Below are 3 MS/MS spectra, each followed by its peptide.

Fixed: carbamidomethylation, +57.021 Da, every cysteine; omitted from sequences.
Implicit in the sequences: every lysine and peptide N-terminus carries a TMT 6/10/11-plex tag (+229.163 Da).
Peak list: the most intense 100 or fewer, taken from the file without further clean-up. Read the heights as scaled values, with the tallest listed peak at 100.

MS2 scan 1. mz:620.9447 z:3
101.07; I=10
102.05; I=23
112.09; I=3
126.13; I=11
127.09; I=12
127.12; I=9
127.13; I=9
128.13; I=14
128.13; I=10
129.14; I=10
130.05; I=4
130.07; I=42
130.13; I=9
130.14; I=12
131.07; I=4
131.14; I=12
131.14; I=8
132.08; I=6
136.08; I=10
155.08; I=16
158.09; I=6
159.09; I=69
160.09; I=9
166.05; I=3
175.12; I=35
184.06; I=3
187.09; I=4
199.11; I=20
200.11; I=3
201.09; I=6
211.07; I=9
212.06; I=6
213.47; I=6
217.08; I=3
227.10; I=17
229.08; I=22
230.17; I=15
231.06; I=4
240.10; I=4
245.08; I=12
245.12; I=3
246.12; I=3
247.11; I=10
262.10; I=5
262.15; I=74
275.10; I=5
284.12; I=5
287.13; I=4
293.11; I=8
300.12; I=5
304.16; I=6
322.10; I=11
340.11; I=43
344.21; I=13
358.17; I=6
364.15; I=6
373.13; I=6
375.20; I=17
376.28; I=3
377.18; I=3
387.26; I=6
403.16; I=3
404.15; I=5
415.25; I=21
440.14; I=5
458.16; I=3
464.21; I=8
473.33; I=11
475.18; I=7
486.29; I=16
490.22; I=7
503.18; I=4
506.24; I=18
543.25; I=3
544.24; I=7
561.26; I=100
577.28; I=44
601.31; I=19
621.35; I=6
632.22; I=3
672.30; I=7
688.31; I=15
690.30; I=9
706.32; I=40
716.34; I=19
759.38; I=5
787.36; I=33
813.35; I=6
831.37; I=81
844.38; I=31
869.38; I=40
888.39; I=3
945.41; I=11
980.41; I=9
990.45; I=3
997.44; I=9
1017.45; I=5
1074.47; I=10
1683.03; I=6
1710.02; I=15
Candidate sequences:
1) NAADDDWGPEPSDSR: confident
Cleavages seen: 14 of 14
Explained peaks: E immonium (102.05), R-NH3 immonium (112.09), reporter ion (126.13), internal-GP-CO (127.09), reporter ion (127.12), reporter ion (127.13), reporter ion (128.13), reporter ion (128.13), reporter ion (129.14), reporter ion (130.13), reporter ion (130.14), reporter ion (131.14), reporter ion (131.14), internal-GP (155.08), y_1-NH3 (158.09), W immonium (159.09), W immonium 13C (160.09), y_1 (175.12), internal-PE-CO (199.11), internal-PE-CO 13C (200.11), internal-PE (227.10), cleaved tag (230.17), internal-DD (231.06), y_2-NH3 (245.12), y_2 (262.15), internal-GPE (284.12), internal-PSD (300.12), b_1 (344.21), internal-AADD (373.13), y_3 (377.18), a_2 (387.26), b_2 (415.25), y_4 (464.21), b_3 (486.29), y_5-H2O (543.25), y_5-NH3 (544.24), y_5 (561.26), b_4 (601.31), y_6-H2O (672.30), y_6 (690.30), b_5 (716.34), y_7 (787.36), b_6-H2O (813.35), b_6 (831.37), y_8 (844.38), b_7 (1017.45), b_8 (1074.47)

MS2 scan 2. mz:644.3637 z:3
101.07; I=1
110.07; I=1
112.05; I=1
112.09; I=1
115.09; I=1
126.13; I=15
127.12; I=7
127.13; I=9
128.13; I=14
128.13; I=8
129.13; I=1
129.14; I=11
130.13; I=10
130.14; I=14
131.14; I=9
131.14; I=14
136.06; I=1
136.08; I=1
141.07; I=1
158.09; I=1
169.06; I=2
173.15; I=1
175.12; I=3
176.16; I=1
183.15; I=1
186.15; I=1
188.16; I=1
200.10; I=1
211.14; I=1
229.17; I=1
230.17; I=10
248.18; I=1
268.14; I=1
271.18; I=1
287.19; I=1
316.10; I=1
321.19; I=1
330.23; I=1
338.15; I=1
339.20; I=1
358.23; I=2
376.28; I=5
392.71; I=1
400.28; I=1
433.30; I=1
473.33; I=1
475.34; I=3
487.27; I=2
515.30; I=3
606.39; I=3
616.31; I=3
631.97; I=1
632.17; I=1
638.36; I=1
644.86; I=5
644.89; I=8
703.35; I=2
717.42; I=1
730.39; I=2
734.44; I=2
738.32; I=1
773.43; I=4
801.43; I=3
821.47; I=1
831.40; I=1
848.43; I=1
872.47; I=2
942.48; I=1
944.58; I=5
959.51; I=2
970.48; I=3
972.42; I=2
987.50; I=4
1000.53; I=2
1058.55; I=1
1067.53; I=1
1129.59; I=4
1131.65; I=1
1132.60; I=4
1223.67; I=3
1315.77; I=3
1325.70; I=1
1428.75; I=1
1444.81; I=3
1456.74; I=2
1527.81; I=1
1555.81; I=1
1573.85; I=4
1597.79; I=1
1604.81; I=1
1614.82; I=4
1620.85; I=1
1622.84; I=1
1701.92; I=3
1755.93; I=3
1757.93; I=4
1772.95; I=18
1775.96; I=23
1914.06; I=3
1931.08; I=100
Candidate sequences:
1) QEESQRPIQMVK: confident
Cleavages seen: 10 of 11
Explained peaks: Q immonium (101.07), R-NH3 immonium (112.09), reporter ion (126.13), reporter ion (127.12), reporter ion (127.13), reporter ion (128.13), reporter ion (128.13), reporter ion (129.13), reporter ion (129.14), reporter ion (130.13), reporter ion (130.14), reporter ion (131.14), reporter ion (131.14), cleaved tag (230.17), a_1 (330.23), b_1 (358.23), y_1 (376.28), y_2 (475.34), b_2 (487.27), y_3 (606.39), b_3 (616.31), parent-H2O(3+) (638.36), b_4 (703.35), y_4-NH3 (717.42), y_4 (734.44), b_5 (831.40), y_6 (944.58), a_6 (959.51), b_6-NH3 (970.48), b_6 (987.50), b_7-NH3 (1067.53), y_9 (1315.77), b_9 (1325.70), a_10 (1428.75), y_10 (1444.81), b_10 (1456.74), a_11 (1527.81), b_11 (1555.81), y_11 (1573.85), parent (1931.08)

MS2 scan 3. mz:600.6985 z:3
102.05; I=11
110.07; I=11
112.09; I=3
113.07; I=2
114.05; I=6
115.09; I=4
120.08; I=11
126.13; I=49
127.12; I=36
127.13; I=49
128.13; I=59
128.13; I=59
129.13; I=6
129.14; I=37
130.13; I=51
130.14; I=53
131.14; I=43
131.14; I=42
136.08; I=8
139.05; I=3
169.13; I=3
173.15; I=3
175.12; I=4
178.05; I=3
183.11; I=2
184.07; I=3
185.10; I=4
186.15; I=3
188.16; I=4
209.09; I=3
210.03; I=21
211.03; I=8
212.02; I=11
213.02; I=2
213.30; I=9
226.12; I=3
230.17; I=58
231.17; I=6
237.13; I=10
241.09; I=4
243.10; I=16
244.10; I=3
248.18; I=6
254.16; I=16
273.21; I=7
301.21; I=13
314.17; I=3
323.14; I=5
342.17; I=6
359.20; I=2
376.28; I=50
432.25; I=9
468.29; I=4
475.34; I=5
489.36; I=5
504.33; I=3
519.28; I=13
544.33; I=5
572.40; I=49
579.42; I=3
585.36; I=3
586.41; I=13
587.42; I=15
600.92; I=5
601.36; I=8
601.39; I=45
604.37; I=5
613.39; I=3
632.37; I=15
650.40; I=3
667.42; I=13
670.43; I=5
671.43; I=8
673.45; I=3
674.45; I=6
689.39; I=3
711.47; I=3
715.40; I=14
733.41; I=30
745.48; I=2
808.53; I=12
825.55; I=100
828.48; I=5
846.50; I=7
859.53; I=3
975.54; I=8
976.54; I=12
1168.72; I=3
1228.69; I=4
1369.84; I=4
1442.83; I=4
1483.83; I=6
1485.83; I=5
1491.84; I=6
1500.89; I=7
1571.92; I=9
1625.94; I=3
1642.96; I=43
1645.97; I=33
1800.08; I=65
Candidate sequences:
1) AMSLTIEPRPVK: confident
Cleavages seen: 10 of 11
Explained peaks: E immonium (102.05), R-NH3 immonium (112.09), reporter ion (126.13), reporter ion (127.12), reporter ion (127.13), reporter ion (128.13), reporter ion (128.13), reporter ion (129.13), reporter ion (129.14), reporter ion (130.13), reporter ion (130.14), reporter ion (131.14), reporter ion (131.14), cleaved tag (230.17), cleaved tag 13C (231.17), a_1 (273.21), b_1 (301.21), y_1 (376.28), b_2 (432.25), y_2 (475.34), b_3 (519.28), y_3 (572.40), a_4 (604.37), b_4 (632.37), y_4-NH3 (711.47), b_5-H2O (715.40), b_5 (733.41), y_5-NH3 (808.53), y_5 (825.55), b_6-H2O (828.48), b_6 (846.50), b_7 (975.54), y_8 (1168.72), b_9 (1228.69), parent (1800.08)

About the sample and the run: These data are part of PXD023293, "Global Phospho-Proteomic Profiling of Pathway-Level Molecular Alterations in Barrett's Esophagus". The origin of the sample is Homo sapiens. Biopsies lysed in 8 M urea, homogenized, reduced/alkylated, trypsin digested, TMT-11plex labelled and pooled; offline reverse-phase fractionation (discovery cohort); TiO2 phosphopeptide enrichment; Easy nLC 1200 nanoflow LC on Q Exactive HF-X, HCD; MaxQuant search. The digest was prepared with trypsin. Instrument of acquisition: Q Exactive HF-X. Fragment peaks have been charge-reduced to 1+ wherever their charge could be determined.